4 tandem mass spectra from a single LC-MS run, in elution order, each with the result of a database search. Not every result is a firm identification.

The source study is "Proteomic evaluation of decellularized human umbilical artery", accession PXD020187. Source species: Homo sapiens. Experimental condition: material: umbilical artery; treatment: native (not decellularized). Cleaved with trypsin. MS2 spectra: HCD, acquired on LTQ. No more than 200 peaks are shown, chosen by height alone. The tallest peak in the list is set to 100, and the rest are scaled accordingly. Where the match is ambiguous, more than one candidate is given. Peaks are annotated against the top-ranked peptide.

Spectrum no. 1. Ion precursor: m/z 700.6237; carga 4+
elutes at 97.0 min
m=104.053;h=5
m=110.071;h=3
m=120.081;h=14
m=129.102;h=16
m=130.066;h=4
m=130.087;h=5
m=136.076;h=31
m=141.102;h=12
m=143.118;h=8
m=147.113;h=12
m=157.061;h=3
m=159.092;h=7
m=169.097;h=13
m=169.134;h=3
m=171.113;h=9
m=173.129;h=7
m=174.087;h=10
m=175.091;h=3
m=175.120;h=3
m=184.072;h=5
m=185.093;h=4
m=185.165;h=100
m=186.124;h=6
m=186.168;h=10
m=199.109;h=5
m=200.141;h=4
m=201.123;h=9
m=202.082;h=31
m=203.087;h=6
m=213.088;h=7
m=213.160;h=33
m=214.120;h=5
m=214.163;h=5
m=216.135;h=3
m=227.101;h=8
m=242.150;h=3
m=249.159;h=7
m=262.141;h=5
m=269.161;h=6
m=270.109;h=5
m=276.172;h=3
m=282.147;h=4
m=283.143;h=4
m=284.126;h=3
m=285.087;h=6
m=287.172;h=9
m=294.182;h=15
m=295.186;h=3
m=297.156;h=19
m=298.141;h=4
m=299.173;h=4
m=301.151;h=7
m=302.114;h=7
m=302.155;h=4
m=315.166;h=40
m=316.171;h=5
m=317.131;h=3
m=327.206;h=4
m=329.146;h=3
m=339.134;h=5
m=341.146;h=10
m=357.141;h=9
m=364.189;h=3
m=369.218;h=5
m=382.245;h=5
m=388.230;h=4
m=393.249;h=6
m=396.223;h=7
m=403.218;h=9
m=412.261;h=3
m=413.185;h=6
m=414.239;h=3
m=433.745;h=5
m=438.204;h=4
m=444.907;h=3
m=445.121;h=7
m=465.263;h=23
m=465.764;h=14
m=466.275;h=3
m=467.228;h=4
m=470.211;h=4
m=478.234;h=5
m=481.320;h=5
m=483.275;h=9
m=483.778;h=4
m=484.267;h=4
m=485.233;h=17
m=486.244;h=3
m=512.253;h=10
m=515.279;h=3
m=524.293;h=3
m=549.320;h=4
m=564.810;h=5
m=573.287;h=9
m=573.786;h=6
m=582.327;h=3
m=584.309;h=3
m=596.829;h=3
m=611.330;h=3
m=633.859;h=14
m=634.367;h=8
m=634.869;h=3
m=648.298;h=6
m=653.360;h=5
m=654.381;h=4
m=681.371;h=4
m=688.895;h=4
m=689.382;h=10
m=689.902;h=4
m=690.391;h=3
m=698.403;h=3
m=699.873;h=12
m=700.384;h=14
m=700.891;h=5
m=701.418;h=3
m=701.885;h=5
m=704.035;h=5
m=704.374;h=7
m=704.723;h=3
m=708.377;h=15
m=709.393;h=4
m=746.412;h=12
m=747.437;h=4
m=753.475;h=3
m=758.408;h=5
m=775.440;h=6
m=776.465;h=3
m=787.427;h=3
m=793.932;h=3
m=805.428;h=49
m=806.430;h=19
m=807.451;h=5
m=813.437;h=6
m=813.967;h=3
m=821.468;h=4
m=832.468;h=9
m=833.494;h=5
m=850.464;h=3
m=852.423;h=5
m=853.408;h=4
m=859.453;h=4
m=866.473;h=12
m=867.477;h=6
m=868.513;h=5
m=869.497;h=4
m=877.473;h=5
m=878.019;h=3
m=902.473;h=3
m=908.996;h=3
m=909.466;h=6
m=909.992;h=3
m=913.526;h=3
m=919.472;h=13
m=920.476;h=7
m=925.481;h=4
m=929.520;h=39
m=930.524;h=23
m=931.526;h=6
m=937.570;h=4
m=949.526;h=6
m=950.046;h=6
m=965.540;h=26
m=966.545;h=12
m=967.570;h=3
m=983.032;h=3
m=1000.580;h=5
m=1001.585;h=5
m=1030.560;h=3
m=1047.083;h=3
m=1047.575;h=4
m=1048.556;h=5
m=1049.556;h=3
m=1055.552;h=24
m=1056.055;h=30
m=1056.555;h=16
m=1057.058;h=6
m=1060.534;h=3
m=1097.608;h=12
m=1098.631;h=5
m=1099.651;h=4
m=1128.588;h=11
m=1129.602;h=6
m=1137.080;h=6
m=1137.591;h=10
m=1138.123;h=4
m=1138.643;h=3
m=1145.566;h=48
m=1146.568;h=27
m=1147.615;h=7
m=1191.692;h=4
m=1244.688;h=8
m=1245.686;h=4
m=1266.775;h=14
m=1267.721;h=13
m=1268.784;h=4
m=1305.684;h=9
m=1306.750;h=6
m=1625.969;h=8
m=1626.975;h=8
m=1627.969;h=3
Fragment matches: y1 +K (147.113); y2 +F (294.182); y3 +V (393.249); y4 +M (524.293); y6 +PS (708.377); y7 +P (805.428); y7++ (403.218); y8 +N (919.472); y10 +PE (1145.566); y10++ (573.287); y14++ (813.437); y19++ (1055.552); y19+++ (704.035); y20++ +Y (1137.080); b2 +LV (213.160); b3 +N (327.206); b4 +S (414.239); b7 +LYP (787.427); y1-H2O (129.102); y1-NH3 (130.087); y2-H2O (276.172); y5-H2O++ (297.156); b4-H2O (396.223); a2 (185.165); internal-SL-CO (173.129); internal-NS-CO (174.087); internal-NS-H2O (184.072); internal-PS (185.093); internal-VN-CO (186.124); internal-PE-CO (199.109); internal-SL (201.123); internal-NS (202.082); internal-PD (213.088); internal-VN (214.120); internal-SK (216.135); internal-PE (227.101); internal-PDG (270.109); internal-PPS (282.147); internal-VNS-H2O (283.143); internal-VNS (301.151); internal-NSL (315.166); internal-PEN (341.146); internal-PDGS (357.141); internal-SLY (364.189); internal-PVK[Carbamidomethyl] (382.245); internal-PPSM (413.185); internal-PDGSK (485.233); internal-PPSMV (512.253); imm. M (104.053); imm. F (120.081); imm. Y (136.076); internal-NS-CO M+1 (175.091); a2 M+1 (186.168); internal-NS M+1 (203.087); b2 M+1 (214.163); y2 M+1 (295.186); internal-NSL M+1 (316.171); y10++ M+1 (573.786); y19+++ M+1 (704.374); y7 M+1 (806.430); y8 M+1 (920.476); y19++ M+1 (1056.055); y19++ M+2 (1056.555); y19++ M+3 (1057.058); y20++ M+1 (1137.591); y10 M+1 (1146.568)
Top candidate: LVNSLYPDGSKPVK[Carbamidomethyl]VPENPPSMVFK
Est. probability: 65%
Also possible: LVNSLYPDGSK[Carbamidomethyl]PVKVPENPPSMVFK (5%); other (30%)
Localization is not certain.

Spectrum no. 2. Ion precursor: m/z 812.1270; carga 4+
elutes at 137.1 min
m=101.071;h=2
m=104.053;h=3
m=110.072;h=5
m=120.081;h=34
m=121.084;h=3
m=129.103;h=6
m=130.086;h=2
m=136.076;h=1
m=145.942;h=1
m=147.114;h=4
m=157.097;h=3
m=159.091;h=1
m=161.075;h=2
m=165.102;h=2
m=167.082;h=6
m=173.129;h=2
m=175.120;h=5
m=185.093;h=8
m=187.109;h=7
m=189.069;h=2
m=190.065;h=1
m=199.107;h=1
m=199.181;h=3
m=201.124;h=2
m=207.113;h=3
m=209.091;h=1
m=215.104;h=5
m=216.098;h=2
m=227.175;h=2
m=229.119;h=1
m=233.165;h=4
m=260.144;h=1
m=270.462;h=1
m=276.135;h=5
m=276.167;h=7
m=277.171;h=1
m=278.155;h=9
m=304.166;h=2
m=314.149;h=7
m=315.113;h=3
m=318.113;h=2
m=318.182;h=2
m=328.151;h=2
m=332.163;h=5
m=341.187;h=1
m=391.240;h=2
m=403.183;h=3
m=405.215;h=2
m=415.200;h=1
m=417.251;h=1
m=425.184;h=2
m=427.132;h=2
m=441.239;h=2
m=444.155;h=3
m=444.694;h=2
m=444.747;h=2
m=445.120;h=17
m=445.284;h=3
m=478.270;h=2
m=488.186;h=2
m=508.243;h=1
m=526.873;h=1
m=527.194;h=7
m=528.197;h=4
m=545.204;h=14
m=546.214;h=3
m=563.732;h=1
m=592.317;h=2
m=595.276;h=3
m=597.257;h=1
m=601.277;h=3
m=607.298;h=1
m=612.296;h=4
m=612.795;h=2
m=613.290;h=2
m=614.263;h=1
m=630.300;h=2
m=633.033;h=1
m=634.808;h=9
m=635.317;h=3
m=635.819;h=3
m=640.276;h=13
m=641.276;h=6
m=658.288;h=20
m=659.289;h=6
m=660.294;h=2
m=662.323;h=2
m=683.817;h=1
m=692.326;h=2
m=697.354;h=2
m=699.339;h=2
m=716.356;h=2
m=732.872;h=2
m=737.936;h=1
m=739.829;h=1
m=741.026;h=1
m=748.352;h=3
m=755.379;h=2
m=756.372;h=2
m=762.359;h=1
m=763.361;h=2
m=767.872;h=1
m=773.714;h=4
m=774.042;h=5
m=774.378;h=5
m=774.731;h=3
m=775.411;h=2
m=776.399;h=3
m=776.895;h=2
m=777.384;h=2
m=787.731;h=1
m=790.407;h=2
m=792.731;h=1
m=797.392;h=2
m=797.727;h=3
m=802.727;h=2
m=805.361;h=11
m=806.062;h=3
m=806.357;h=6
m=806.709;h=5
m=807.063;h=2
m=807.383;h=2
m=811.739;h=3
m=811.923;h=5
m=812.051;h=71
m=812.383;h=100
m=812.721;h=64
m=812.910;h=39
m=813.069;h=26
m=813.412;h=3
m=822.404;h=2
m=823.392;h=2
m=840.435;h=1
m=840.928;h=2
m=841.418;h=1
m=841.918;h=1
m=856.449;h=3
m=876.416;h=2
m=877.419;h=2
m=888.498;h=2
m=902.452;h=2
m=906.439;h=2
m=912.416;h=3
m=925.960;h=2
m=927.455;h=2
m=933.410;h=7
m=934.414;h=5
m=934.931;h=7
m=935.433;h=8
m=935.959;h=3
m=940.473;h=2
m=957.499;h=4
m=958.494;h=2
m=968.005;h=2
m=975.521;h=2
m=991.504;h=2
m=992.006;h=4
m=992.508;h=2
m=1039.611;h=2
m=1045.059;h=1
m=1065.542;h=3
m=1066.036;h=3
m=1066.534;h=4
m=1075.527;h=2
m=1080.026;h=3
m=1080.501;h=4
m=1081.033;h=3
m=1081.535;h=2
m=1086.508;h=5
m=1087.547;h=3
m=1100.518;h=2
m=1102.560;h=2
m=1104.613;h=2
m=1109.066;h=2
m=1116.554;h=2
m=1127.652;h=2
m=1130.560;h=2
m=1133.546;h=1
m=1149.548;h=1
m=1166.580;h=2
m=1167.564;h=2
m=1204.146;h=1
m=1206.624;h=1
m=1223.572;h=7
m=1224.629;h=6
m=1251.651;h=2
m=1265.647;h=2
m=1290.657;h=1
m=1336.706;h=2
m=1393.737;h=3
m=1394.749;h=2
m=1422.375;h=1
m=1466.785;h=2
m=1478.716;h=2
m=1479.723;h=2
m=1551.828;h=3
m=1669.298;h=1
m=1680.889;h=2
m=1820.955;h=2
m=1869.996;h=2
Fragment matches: y1 +K (147.114); y2 +M (278.155); y3 +I (391.240); y4 +S (478.270); y5 +N (592.317); y6 +Y (755.379); y9 +ETT (1086.508); y10 +H (1223.572); y10++ (612.296); y12++ +GI (697.354); y13++ +A (732.872); y16++ +MES (906.439); y17++ +G (934.931); b2 +[Carbamidomethyl]-C[Carbamidomethyl]P (315.113); b3 +E (444.155); b4 +T (545.204); b5 +L (658.288); b6 +F (805.361); b7 +Q (933.410); b19++ (1080.501); y1-H2O (129.103); y1-NH3 (130.086); y2-H2O (260.144); y14-NH3++ (767.872); b4-H2O (527.194); b5-H2O (640.276); a1 (190.065); internal-PS-CO (157.097); internal-GM-CO (161.075); internal-PS-H2O (167.082); internal-SI-CO (173.129); internal-PS (185.093); internal-GM (189.069); internal-SI (201.124); internal-SAG (216.098); internal-FQ (276.135); internal-PSF-H2O (314.149); internal-GME (318.113); internal-FIG (318.182); internal-PET (328.151); internal-PSF (332.163); internal-SFIG (405.215); internal-PETL (441.239); imm. Q (101.071); imm. M (104.053); imm. H (110.072); imm. F (120.081); imm. Y (136.076); imm. F M+1 (121.084); b4-H2O M+1 (528.197); y10++ M+1 (612.795); b5-H2O M+1 (641.276); b5 M+1 (659.289); b5 M+2 (660.294); b6 M+1 (806.357); b7 M+1 (934.414); y17++ M+1 (935.433)
Top candidate: [Carbamidomethyl]-C[Carbamidomethyl]PETLFQPSFIGMESAGIHETTYNSIMK
Est. probability: 75%
Also possible: other (25%)

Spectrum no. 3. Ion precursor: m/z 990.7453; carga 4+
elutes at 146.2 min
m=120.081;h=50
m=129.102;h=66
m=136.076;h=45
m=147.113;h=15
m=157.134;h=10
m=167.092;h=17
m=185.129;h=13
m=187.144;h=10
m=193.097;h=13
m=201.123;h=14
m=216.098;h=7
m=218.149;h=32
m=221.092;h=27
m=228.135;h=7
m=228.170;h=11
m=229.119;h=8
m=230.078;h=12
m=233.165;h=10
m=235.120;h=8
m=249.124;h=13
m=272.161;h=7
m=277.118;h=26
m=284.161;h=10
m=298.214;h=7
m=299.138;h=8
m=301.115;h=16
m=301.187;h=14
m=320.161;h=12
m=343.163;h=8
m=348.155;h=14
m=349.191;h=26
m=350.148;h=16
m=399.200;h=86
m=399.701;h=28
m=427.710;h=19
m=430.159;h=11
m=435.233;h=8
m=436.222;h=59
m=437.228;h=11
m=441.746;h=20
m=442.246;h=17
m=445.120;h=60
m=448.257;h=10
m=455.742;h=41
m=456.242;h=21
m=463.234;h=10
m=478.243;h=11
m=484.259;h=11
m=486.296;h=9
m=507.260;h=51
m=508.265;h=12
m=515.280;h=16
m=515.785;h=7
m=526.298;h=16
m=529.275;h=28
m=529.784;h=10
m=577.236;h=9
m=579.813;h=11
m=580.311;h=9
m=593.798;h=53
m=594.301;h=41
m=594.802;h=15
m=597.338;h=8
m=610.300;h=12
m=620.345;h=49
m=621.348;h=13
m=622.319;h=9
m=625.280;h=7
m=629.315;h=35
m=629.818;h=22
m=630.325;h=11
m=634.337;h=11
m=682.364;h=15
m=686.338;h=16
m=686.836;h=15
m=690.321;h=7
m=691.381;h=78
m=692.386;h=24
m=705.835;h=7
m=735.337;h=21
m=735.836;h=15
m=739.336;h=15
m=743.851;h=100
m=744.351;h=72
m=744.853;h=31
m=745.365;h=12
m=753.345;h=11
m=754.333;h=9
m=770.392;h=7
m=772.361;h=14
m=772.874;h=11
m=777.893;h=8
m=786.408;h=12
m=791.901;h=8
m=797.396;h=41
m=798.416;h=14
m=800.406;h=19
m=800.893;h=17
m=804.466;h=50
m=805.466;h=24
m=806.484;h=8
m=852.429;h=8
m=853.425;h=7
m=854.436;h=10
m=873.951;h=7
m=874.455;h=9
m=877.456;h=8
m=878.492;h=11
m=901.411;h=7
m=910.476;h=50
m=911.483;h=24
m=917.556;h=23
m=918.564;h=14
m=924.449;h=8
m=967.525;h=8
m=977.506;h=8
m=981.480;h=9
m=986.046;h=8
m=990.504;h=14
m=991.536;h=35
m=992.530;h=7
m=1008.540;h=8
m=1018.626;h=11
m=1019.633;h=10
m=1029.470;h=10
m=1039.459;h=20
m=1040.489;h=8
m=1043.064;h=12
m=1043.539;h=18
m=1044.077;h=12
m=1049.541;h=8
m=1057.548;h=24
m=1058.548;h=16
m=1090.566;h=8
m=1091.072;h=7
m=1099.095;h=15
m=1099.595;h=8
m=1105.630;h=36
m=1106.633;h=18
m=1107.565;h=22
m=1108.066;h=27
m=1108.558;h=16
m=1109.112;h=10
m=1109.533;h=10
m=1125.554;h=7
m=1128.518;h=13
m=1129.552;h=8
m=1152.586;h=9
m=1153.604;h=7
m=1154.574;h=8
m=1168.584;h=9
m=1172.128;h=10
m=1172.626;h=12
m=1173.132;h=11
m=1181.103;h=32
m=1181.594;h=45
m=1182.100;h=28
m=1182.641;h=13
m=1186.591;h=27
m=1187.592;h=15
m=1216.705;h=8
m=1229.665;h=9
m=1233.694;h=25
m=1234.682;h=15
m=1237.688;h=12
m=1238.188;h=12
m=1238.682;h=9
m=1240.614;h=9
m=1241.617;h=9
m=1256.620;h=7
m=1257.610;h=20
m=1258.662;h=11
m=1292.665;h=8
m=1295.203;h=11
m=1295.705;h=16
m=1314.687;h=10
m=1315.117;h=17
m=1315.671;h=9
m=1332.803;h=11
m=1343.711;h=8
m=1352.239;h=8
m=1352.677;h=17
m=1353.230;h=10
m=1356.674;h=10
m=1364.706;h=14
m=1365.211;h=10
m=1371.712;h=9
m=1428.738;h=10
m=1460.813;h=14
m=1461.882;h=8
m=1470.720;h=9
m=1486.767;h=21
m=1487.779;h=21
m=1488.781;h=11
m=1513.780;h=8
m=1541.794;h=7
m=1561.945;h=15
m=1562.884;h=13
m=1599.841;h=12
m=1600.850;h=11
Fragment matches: no ion series assigned
Top candidate: unknown

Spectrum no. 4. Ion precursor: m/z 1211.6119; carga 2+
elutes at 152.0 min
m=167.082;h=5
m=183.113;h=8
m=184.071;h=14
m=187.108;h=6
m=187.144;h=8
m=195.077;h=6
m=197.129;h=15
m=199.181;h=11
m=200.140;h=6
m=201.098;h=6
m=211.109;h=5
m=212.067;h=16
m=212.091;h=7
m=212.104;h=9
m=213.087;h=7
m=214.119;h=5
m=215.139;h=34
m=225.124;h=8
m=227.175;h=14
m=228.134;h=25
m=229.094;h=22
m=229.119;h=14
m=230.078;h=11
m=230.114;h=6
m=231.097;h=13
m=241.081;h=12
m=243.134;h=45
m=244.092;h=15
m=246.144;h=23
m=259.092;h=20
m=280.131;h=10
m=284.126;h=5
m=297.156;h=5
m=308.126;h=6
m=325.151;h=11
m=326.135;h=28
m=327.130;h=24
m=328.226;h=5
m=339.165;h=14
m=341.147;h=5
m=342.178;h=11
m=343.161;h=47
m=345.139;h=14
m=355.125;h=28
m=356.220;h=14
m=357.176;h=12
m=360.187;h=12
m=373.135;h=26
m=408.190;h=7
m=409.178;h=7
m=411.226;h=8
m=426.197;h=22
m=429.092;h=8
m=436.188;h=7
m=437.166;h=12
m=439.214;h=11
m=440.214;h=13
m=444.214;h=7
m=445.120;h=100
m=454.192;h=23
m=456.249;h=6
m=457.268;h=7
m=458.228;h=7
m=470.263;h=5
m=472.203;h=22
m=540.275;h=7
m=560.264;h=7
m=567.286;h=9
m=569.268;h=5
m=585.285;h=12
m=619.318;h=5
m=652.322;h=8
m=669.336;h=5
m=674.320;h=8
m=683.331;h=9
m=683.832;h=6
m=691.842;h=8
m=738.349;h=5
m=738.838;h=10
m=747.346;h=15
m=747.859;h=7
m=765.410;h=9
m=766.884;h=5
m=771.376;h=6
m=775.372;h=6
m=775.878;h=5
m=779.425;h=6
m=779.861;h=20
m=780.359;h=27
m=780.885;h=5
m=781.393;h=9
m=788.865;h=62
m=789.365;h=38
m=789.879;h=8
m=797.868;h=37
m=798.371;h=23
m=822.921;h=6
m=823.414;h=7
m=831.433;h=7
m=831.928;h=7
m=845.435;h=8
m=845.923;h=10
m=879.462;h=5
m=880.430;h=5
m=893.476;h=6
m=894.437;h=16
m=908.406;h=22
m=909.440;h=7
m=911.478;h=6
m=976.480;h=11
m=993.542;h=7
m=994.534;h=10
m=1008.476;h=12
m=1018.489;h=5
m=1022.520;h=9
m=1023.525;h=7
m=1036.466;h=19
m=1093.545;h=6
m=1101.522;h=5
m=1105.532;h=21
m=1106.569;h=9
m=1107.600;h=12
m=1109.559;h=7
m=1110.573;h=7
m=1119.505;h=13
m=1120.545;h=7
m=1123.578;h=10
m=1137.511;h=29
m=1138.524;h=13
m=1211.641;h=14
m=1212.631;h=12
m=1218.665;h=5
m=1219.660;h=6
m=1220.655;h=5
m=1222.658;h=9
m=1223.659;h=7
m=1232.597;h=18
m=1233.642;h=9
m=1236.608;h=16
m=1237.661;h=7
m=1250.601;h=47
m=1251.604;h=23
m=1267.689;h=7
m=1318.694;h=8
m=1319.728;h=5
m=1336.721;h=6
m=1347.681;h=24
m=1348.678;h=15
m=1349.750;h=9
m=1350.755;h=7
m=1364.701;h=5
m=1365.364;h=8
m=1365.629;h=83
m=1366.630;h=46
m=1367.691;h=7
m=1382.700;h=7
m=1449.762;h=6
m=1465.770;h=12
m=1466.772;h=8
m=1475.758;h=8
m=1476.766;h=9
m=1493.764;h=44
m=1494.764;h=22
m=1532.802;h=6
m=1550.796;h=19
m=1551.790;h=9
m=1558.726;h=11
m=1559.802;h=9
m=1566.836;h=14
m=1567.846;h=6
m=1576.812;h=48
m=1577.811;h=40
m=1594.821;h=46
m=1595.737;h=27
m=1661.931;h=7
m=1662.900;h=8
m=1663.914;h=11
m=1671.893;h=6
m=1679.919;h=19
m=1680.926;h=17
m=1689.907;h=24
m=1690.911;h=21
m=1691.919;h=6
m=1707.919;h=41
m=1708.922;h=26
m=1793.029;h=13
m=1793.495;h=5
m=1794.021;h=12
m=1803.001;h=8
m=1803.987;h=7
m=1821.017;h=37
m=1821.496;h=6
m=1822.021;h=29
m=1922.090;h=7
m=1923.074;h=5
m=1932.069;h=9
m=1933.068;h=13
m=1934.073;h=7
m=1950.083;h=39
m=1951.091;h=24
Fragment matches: y2 +NL (246.144); y3 +N (360.187); b2 +EE (259.092); b3 +N (373.135); b4 +V (472.203); b7 +EIH[Carbamidomethyl] (908.406); b8 +Q (1036.466); b9 +T (1137.511); b10 +L (1250.601); b11 +D (1365.629); b12++ +Q (747.346); b13++ +T (797.868); y2-H2O (228.134); y2-NH3 (229.119); y3-H2O (342.178); y3-NH3 (343.161); y4-NH3 (456.249); y5-NH3 (585.285); y11-H2O (1267.689); b2-H2O (241.081); b3-H2O (355.125); b4-H2O (454.192); b9-H2O (1119.505); b10-H2O (1232.597); b12-NH3++ (738.838); b13-H2O++ (788.865); a2 (231.097); a3 (345.139); a8 (1008.476); internal-LLE (356.220); internal-LDQ (357.176); internal-TLLE (457.268); internal-LELN (470.263); b13-H2O++ M+1 (789.365); b13++ M+1 (798.371); b9 M+1 (1138.524); b10 M+1 (1251.604); b11 M+1 (1366.630)
Top candidate: EENVEIH[Carbamidomethyl]QTLDQTLLELNNL
Est. probability: 65%
Also possible: EENVE[Carbamidomethyl]IHQTLDQTLLELNNL (5%); other (30%)
Localization is not certain.